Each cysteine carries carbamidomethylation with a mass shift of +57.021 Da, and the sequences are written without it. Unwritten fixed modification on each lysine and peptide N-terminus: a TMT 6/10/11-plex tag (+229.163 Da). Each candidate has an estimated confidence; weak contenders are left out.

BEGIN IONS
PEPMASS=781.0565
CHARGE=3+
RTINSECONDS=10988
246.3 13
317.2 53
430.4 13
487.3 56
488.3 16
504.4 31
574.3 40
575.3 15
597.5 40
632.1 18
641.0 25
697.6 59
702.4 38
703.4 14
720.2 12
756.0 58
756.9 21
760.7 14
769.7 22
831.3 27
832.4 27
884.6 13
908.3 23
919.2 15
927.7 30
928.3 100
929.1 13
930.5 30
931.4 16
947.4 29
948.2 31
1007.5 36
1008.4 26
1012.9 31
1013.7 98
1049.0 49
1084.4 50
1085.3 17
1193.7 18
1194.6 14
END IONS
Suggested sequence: FDVEGMVWSMVEQSGIAAR
Match confidence: 0.99
Mods: only the fixed ones
Molecular formula: C100[13C]4H162N25[15N]O31S2
Monoisotopic mass: 2340.1445 Da
Error: +1.3 ppm
Observed mass: 2340.148 Da
Fragment assignments:
- 317.2: y3
- 430.4: y4
- 487.3: y5
- 574.3: y6
- 702.4: y7
- 831.3: y8
- 930.5: y9
- 720.2: b4
- 908.3: b6
- 1007.5: b7
- 1193.7: b8
- 641.0: b9(2+)
- 756.0: b11(2+)
- 884.6: b13(2+)
- 928.3: b14(2+)
- 1012.9: b16(2+)
- 1049.0: b17(2+)
- 1084.4: b18(2+)
- 947.4: b15-18(2+)
- 488.3: y5 iso1
- 575.3: y6 iso1
- 703.4: y7 iso1
- 931.4: y9 iso1
- 1008.4: b7 iso1
- 1194.6: b8 iso1

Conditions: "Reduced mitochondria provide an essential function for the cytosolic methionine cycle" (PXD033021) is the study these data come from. Organism(s): Paratrimastix pyriformis. Recorded for this sample: material: cells; tmt channels: differential centrifugation subcellular fractions (LOPIT). Protease used: trypsin. For these measurements the instrument was Orbitrap Fusion and fragmentation was done by CID. Fragment masses are of low resolution, good to about 0.5 m/z.